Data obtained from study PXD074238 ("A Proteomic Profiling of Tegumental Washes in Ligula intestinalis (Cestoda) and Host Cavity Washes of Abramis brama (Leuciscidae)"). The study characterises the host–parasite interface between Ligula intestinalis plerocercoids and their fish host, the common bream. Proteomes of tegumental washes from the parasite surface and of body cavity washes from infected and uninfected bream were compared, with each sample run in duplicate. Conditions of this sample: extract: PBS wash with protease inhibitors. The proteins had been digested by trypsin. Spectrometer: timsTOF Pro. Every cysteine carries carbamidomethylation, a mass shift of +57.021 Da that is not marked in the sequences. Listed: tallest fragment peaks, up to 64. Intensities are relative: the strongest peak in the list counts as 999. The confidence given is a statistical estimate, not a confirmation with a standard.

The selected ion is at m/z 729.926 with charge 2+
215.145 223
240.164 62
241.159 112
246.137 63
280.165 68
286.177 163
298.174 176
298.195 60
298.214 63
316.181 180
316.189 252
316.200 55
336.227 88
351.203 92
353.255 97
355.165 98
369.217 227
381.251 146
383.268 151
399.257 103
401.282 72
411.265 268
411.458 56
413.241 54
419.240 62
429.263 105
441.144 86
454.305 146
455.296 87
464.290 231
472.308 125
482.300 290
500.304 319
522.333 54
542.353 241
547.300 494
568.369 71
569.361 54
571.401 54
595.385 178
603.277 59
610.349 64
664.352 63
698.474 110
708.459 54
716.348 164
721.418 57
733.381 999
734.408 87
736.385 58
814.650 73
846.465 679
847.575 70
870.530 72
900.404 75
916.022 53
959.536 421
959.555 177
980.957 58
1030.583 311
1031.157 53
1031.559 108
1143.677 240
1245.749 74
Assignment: TLTLALLWQLMR
Estimated confidence: 60%
Next best: TLTLALIWQLMR, 40%
Peak assignments, assuming the first:
733.381  y5
846.465  y6
547.300  y4
500.304  b5
1030.583  y8
482.300  b5-H2O
411.265  b4-H2O
316.189  b3
1143.677  y9
595.385  b6-H2O
959.555  y7
298.174  b3-H2O
716.348  y5-NH3
286.177  internal-TLA
429.263  b4
399.257  internal-LTLA
298.214  internal-LAL
419.240  y3
721.418  parent-NH3²⁺
708.459  b7-H2O